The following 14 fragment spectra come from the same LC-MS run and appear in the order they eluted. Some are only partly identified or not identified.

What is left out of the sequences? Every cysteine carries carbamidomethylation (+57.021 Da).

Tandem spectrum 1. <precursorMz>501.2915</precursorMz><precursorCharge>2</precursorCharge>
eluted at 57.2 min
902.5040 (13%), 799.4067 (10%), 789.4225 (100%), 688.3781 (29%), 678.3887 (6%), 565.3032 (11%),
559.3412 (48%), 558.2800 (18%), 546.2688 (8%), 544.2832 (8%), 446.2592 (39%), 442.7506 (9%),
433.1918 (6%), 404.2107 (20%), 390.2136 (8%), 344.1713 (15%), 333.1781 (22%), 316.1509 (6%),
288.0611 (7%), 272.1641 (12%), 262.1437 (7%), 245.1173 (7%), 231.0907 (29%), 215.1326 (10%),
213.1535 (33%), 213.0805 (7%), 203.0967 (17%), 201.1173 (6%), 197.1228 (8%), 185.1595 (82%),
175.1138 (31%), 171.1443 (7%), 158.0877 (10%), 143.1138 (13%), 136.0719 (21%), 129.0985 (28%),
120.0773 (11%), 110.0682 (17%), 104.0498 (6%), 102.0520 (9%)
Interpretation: ITVEQQKR
Est. probability: 80%
Lower-ranked matches: IVTEQQKR - 5%
The order of two neighbouring residues is in doubt.
Matched peaks for the leading candidate:
* 559.34 = y4
* 688.38 = y5

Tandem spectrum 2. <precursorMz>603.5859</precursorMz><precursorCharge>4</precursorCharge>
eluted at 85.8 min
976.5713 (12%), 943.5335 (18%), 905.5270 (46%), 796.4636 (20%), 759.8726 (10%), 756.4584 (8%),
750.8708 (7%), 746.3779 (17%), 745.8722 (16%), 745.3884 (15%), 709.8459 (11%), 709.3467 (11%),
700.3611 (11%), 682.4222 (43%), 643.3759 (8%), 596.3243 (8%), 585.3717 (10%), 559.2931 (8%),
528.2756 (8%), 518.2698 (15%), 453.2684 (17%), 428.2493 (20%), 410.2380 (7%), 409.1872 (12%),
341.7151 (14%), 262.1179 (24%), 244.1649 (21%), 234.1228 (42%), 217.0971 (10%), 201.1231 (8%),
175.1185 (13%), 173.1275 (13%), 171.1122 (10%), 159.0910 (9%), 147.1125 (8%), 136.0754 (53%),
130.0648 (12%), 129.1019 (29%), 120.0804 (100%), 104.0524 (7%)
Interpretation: SLKSVQLYGPTNFAPVINHVAR
Est. probability: 90%
Modifications: none
Molecular formula: C110H175N31O30
Share of listed intensity explained: 55%
Organism: Mus musculus
Matched peaks:
* 120.08 = F immonium
* 136.08 = Y immonium
* 905.53 = y8
* 234.12 = NF-CO internal
* 262.12 = NF internal
* 428.25 = SVQL internal
* 453.27 = y8++
* 745.39 = b14-NH3++
* 173.13 = a2
* 175.12 = y1
* 976.57 = y9
* 171.11 = VA internal
* 596.32 = y5
* 756.46 = b7
* 201.12 = b2
* 643.38 = b6

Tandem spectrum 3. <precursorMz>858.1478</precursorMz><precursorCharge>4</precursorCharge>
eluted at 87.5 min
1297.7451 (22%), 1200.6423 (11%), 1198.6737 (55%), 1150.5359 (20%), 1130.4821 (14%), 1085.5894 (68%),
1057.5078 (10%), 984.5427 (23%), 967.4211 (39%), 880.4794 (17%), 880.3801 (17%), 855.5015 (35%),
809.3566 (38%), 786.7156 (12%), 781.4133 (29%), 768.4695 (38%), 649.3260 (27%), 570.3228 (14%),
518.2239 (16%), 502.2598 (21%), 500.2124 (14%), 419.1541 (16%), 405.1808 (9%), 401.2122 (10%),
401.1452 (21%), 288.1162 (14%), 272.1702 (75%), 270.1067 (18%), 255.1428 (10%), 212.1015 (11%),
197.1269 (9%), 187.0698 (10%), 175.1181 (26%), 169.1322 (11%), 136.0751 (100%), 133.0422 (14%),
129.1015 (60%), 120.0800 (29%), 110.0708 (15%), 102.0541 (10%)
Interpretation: SGVKPTPNVYSSLLSSHCQAGEYSACFTEPR
Est. probability: 90%
Modifications: only the fixed ones
Molecular formula: C147H225N41O50S2
Share of listed intensity explained: 56%
Organism: Mus musculus
Matched peaks:
* 136.08 = Y immonium
* 272.17 = y2
* 967.42 = y8
* 809.36 = y6
* 781.41 = b8
* 120.08 = F immonium
* 649.33 = y5
* 175.12 = y1
* 502.26 = y4
* 1150.54 = b22++
* 880.38 = y7
* 880.48 = b9
* 110.07 = H immonium
* 570.32 = b6
* 1130.48 = y9
* 133.04 = C(cam) immonium
* 212.10 = PN internal
* 1057.51 = b20++
* 187.07 = GE internal
* 401.21 = y3
* 255.14 = y2-NH3
* 102.05 = E immonium
* 405.18 = y6++
Another precursor seems to contribute: EASMVITESPAALQLR [z=2] - b3 288.12, b4 419.15, b5 518.22, y7 768.47, y8 855.50, y9 984.54, y10 1085.59, y11 1198.67, y12 1297.75

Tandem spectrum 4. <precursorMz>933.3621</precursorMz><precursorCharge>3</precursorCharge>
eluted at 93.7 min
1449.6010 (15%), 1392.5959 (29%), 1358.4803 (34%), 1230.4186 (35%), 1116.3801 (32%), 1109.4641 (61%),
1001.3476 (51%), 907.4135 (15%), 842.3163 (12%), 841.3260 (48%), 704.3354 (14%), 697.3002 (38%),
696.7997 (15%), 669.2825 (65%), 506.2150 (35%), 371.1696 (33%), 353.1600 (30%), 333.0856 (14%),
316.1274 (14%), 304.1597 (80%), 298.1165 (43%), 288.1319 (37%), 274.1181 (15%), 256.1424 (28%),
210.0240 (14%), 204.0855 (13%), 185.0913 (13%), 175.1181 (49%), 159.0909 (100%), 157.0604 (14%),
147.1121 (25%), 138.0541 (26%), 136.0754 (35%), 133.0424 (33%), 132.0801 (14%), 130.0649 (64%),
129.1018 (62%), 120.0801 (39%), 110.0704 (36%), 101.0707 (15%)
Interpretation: TSLCYAPSWVCDGANDCGDYSDER
Est. probability: 90%
Modifications: only the fixed ones
Molecular formula: C114H164N32O45S3
Share of listed intensity explained: 52%
Organism: Mus musculus
Matched peaks:
* 159.09 = W immonium
* 304.16 = y2
* 669.28 = y5
* 1001.35 = y8
* 175.12 = y1
* 841.33 = y7
* 136.08 = Y immonium
* 506.22 = y4
* 1230.42 = y10
* 1358.48 = y12
* 133.04 = C(cam) immonium
* 371.17 = PSW internal
* 1116.38 = y9
* 353.16 = PSW-H2O internal
* 274.12 = LC internal
* 333.09 = CDG internal
* 185.09 = PS internal

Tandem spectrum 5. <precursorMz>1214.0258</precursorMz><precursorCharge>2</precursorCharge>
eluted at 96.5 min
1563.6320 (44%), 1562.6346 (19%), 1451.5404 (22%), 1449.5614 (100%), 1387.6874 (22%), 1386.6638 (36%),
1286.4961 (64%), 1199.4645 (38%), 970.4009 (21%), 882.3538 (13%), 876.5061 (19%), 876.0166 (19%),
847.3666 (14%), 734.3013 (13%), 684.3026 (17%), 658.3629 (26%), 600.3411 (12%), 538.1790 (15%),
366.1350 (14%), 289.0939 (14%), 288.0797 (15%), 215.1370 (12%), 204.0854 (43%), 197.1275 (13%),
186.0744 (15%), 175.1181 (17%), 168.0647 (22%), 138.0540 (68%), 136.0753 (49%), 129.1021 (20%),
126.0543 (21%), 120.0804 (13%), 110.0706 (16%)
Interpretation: YSDGDLTLIYSGGDECSSGFQR
Est. probability: 90%
Modifications: only the fixed ones
Molecular formula: C102H151N27O40S
Share of listed intensity explained: 48%
Organism: Mus musculus
Matched peaks:
* 1449.56 = y13
* 1286.50 = y12
* 136.08 = Y immonium
* 1199.46 = y11
* 970.40 = y8
* 1562.63 = y14
* 175.12 = y1
* 538.18 = b5
* 288.08 = DGD internal
* 366.14 = b3
* 847.37 = b8-H2O
* 120.08 = F immonium
* 734.30 = b7-H2O
* 197.13 = LT-H2O internal
* 215.14 = LT internal

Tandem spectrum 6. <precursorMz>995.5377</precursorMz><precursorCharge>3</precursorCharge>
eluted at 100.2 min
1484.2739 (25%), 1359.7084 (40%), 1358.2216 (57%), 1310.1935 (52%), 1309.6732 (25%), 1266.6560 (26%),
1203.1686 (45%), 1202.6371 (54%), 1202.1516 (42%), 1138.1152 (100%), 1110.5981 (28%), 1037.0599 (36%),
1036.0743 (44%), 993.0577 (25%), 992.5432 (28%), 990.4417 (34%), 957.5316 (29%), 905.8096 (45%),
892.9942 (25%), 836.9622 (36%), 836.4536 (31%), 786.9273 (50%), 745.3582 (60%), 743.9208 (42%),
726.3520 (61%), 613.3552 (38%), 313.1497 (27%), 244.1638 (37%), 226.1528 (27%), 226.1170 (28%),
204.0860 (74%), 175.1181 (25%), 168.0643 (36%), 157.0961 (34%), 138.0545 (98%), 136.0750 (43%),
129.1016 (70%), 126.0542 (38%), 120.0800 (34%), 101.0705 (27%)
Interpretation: VGLPSQQGFSAQLVSPYPPALPQRPPPR
Est. probability: 90%
Modifications: none
Molecular formula: C137H214N38O37
Share of listed intensity explained: 47%
Organism: Mus musculus
Matched peaks:
* 1138.12 = y21++
* 129.10 = a2
* 1358.22 = y25++
* 786.93 = y14++
* 905.81 = y25+++
* 1036.07 = y19++
* 136.08 = Y immonium
* 1202.15 = y22++
* 613.36 = y11++
* 836.96 = y15++ 13C
* 120.08 = F immonium
* 157.10 = b2
* 836.45 = y15++
* 992.54 = y18++
* 313.15 = PSQ internal
* 101.07 = Q immonium
* 892.99 = y16++
* 1309.67 = y24++
* 175.12 = y1

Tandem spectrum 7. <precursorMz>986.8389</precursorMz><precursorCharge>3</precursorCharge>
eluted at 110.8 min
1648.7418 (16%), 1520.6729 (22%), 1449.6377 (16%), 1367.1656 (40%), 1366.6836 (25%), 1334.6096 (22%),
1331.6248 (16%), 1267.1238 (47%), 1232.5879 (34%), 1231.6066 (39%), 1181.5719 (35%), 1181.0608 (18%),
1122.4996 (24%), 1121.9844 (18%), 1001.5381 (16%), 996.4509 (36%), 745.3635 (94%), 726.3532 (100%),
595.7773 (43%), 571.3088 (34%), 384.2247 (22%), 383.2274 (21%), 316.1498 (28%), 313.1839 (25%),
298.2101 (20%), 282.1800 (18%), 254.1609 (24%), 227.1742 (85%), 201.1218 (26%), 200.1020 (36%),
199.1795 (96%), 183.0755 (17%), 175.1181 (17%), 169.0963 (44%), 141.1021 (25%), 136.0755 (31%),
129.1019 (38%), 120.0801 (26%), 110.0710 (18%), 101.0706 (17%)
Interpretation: ILAQATSDLVNAIKADAEGESDLENSRK
Est. probability: 90%
Modifications: none
Molecular formula: C123H208N36O48
Share of listed intensity explained: 43%
Organism: Mus musculus
Matched peaks:
* 199.18 = a2
* 227.17 = b2
* 1267.12 = y24++
* 1231.61 = y23++
* 129.10 = y1-H2O
* 1181.57 = y22++ 13C
* 316.15 = SDL internal
* 1366.68 = y26++
* 313.18 = LAQ internal
* 1520.67 = y14
* 384.22 = LAQA internal
* 1334.61 = y12
* 298.21 = b3
* 1181.06 = y22++
* 101.07 = Q immonium
* 1449.64 = y13
* 1648.74 = y15

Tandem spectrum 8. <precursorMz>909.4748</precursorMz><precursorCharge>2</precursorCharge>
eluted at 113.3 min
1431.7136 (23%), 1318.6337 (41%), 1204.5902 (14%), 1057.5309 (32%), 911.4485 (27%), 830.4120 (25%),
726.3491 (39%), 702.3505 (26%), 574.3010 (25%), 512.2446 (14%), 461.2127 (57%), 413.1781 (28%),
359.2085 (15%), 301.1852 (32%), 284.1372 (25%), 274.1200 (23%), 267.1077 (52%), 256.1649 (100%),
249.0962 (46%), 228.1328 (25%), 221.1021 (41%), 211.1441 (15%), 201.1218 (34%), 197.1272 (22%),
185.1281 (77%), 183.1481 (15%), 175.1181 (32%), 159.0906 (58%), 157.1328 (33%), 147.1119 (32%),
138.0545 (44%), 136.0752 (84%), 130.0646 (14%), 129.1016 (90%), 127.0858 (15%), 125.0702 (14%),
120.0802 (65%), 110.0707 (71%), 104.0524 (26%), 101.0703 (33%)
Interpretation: LAAMLNFNLQQLCGPK
Est. probability: 99%
Modifications: only the fixed ones
Molecular formula: C80H132N22O22S2
Share of listed intensity explained: 53%
Matched peaks:
* 256.16 = b3
* 129.10 = y1-H2O
* 185.13 = b2
* 120.08 = F immonium
* 461.21 = y4
* 1318.63 = y11
* 157.13 = a2
* 101.07 = Q immonium
* 147.11 = y1
* 301.19 = y3
* 1057.53 = y9
* 702.35 = y6
* 104.05 = M immonium
* 574.30 = y5
* 228.13 = LN internal
* 830.41 = y7
* 1431.71 = y12
* 274.12 = LC internal
* 1204.59 = y10

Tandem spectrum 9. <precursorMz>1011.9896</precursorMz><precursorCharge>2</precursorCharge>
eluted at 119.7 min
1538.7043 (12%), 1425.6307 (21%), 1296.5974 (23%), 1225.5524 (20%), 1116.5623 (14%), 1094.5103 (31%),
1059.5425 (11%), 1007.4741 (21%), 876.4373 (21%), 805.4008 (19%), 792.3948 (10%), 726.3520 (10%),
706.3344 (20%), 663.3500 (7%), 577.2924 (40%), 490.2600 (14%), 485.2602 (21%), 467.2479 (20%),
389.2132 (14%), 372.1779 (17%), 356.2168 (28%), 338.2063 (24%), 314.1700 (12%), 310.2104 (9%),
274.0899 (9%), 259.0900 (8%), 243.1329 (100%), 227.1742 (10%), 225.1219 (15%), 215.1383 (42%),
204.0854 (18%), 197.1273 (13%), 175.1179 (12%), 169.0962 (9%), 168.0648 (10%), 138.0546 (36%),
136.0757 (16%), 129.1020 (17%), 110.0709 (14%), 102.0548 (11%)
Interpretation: ELLELEAMSMAVESTGNAK
Est. probability: 99%
Modifications: none
Molecular formula: C84H143N21O32S2
Share of listed intensity explained: 74%
Organism: Mus musculus
Matched peaks:
* 243.13 = b2
* 215.14 = a2
* 577.29 = y6
* 1094.51 = y11
* 356.22 = b3
* 338.21 = b3-H2O
* 1296.60 = y13
* 485.26 = b4
* 1425.63 = y14
* 876.44 = y9
* 1007.47 = y10
* 1225.55 = y12
* 706.33 = y7
* 467.25 = b4-H2O
* 805.40 = y8
* 129.10 = y1-H2O
* 372.18 = ELE internal
* 225.12 = b2-H2O
* 490.26 = y5
* 389.21 = y4
* 1538.70 = y15
* 314.17 = LEA internal
* 102.05 = a1
* 227.17 = LL internal

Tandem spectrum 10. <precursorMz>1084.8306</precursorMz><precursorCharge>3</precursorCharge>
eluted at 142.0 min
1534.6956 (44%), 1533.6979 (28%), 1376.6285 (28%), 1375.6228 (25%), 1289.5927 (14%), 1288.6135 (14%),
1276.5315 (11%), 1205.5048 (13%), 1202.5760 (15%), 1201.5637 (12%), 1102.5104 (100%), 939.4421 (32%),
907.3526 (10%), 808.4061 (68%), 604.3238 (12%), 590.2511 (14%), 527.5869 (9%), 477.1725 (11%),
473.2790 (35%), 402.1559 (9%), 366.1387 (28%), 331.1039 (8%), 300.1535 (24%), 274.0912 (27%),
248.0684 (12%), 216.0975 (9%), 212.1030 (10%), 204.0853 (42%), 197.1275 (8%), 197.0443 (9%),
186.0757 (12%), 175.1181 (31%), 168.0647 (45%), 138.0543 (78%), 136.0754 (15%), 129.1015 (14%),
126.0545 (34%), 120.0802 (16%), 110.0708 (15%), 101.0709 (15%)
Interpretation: CSTQLGMEGGAIADSQISASSVYMGFMGLQR
Est. probability: 90%
Modifications: only the fixed ones
Molecular formula: C135H218N38O47S4
Share of listed intensity explained: 64%
Matched peaks:
* 1102.51 = y9
* 808.41 = y7
* 1534.70 = y14 13C
* 473.28 = y4
* 939.44 = y8
* 175.12 = y1
* 1533.70 = y14
* 1376.63 = y12 13C
* 1375.62 = y12
* 300.15 = IAD internal
* 120.08 = F immonium
* 1202.58 = y10 13C
* 101.07 = Q immonium
* 136.08 = Y immonium
* 1288.61 = y11
* 590.25 = b5
* 1205.50 = b12
* 1201.56 = y10
* 248.07 = b2
* 604.32 = y5
* 1276.53 = b13
* 477.17 = b4
* 907.35 = b8
* 402.16 = ADSQ internal
* 216.10 = SQ internal
* 331.10 = b3-H2O

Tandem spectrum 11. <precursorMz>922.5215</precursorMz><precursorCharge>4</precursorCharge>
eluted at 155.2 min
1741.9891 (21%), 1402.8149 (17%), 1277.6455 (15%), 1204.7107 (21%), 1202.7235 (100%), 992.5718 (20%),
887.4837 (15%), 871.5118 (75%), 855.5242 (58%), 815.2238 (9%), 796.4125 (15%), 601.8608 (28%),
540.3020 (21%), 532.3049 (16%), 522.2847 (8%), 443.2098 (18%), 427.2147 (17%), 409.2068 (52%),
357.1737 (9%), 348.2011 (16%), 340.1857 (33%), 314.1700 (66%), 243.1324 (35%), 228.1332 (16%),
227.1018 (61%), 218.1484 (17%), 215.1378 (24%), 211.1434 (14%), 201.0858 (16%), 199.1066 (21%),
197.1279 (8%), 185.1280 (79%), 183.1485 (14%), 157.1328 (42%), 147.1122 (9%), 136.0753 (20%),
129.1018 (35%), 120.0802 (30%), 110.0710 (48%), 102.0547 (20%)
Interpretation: IAELEMGLLHLQQNIEIPEISLPIHPIITNVAK
Est. probability: 90%
Modifications: none
Molecular formula: C168H280N42O48S
Share of listed intensity explained: 84%
Organism: Mus musculus
Matched peaks:
* 1202.72 = y11
* 185.13 = b2
* 871.51 = y16++
* 314.17 = b3
* 227.10 = PE internal
* 855.52 = y8
* 110.07 = H immonium
* 157.13 = a2
* 129.10 = y1-H2O
* 243.13 = EL internal
* 340.19 = EIP internal
* 601.86 = y11++
* 215.14 = IT internal
* 1741.99 = y16
* 540.30 = PEISL internal
* 199.11 = PE-CO internal
* 102.05 = E immonium
* 992.57 = y9
* 443.21 = AELE internal
* 218.15 = y2
* 427.21 = PEIS internal
* 1402.81 = y13
* 348.20 = PIH internal
* 228.13 = NI internal
* 201.09 = AE internal
* 532.30 = y5
* 183.15 = IP-CO internal
* 211.14 = IP internal
* 357.17 = NIE internal
* 147.11 = y1
* 197.13 = IT-H2O internal

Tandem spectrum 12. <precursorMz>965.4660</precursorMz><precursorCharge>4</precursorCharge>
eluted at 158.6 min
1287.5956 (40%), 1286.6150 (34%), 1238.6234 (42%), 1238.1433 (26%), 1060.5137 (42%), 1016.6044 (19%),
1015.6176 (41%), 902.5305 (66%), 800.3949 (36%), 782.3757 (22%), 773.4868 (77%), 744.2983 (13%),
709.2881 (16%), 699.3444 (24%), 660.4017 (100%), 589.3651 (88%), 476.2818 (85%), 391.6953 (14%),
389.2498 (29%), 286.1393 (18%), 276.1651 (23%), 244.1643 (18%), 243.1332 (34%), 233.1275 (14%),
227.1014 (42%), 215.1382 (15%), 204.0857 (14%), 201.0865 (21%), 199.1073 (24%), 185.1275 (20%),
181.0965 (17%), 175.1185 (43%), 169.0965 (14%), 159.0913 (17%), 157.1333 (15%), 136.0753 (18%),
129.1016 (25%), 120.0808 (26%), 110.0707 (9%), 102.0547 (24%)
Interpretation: APASLCVTPYPEPSECSWKDPEAEAALELALSITR
Est. probability: 90%
Modifications: only the fixed ones
Molecular formula: C169H264N42O57S2
Share of listed intensity explained: 77%
Organism: Mus musculus
Matched peaks:
* 660.40 = y6
* 589.37 = y5
* 476.28 = y4
* 773.49 = y7
* 902.53 = y8
* 175.12 = y1
* 1060.51 = b10
* 227.10 = PE internal
* 1015.62 = y9
* 800.39 = b8
* 243.13 = LE internal
* 1286.62 = b12
* 389.25 = y3
* 102.05 = E immonium
* 199.11 = TP internal
* 699.34 = b7
* 276.17 = y2
* 782.38 = b8-H2O
* 201.09 = EA internal
* 185.13 = AL internal
* 136.08 = Y immonium
* 159.09 = W immonium
* 181.10 = TP-H2O internal
* 215.14 = IT internal
* 157.13 = AL-CO internal
* 169.10 = b2

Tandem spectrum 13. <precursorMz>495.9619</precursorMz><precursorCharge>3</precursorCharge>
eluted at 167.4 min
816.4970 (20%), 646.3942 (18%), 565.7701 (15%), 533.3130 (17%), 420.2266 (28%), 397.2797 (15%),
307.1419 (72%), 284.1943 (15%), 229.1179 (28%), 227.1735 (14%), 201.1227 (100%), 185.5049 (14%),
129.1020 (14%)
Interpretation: DIASGLIGLLLICK
Est. probability: 90%
Modifications: only the fixed ones
Molecular formula: C67H120N16O19S
Share of listed intensity explained: 92%
Organism: Mus musculus
Matched peaks:
* 201.12 = a2
* 307.14 = y2
* 420.23 = y3
* 229.12 = b2
* 816.50 = y7
* 646.39 = y5
* 533.31 = y4
* 284.19 = GLI internal
* 397.28 = LIGL internal
* 129.10 = y1-H2O
* 227.17 = LI internal

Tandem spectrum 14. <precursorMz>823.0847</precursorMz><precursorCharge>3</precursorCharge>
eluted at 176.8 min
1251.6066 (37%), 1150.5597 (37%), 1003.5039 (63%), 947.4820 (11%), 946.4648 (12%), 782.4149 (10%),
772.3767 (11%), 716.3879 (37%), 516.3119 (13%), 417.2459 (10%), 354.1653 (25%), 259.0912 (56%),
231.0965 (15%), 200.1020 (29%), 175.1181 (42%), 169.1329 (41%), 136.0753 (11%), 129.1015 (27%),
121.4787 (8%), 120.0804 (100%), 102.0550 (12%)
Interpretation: EEIFGPVMSILTFGTEAEVLER
Est. probability: 90%
Modifications: none
Molecular formula: C111H175N25O36S
Share of listed intensity explained: 75%
Organism: Mus musculus
Matched peaks:
* 120.08 = F immonium
* 1003.50 = y9
* 259.09 = b2
* 175.12 = y1
* 1251.61 = y11
* 716.39 = y6
* 1150.56 = y10
* 354.17 = b3-H2O
* 231.10 = a2
* 516.31 = y4
* 102.06 = a1
* 772.38 = b7
* 417.25 = y3

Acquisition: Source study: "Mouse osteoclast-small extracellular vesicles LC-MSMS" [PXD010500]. The biological source of the sample is Mus musculus. Serial centrifugation of culture supernatant, 100,000 g pellet; NP-40 lysis, DTT/iodoacetamide, two-step trypsin digestion; C18 nanoLC 220 min gradient, Q Exactive data-dependent top15 HCD. The peptides result from digestion with trypsin. Recorded on Q Exactive.